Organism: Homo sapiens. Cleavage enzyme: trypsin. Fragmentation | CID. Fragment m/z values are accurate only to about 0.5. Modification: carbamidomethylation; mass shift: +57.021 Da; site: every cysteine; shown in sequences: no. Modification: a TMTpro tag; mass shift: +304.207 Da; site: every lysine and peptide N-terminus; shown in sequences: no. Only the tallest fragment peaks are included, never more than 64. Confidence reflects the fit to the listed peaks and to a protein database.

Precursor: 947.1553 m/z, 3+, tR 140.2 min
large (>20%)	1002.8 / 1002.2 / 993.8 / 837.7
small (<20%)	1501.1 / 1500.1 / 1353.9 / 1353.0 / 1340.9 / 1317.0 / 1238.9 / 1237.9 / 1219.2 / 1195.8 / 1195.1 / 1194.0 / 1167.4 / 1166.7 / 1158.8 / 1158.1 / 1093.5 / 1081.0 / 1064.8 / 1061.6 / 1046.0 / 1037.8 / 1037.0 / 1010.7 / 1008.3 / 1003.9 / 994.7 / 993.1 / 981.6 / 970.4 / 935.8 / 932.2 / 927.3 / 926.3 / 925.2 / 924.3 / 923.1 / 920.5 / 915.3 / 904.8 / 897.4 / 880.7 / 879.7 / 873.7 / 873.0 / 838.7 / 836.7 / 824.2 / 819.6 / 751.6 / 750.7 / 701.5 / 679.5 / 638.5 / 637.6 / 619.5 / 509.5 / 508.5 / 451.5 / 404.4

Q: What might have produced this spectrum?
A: VFQAENPFDFM[+15.9949]ENISLEGK
Confidence: near certain, 99%

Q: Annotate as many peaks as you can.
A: 404.4 [b(1)], 451.5 [y(1)], 508.5 [y(2)], 509.5 [y(2) isotope], 637.6 [y(3)], 638.5 [y(3) isotope], 679.5 [b(3)], 750.7 [y(4) or b(4)], 819.6 [y(5)-H2O], 824.2 [b(11)++], 837.7 [y(5)], 838.7 [y(5) isotope], 879.7 [b(5)], 880.7 [b(5) isotope], 924.3 [y(13)++], 993.1 [b(14)-H2O++], 993.8 [b(6)], 994.7 [b(6) isotope], 1002.2 [b(14)++], 1064.8 [y(7)], 1166.7 [b(17)++], 1194.0 [y(8)], 1195.1 [y(8) isotope], 1237.9 [b(8)], 1238.9 [b(8) isotope], 1340.9 [y(9)], 1353.0 [b(9)], 1353.9 [b(9) isotope], 1500.1 [b(10)], 1501.1 [b(10) isotope]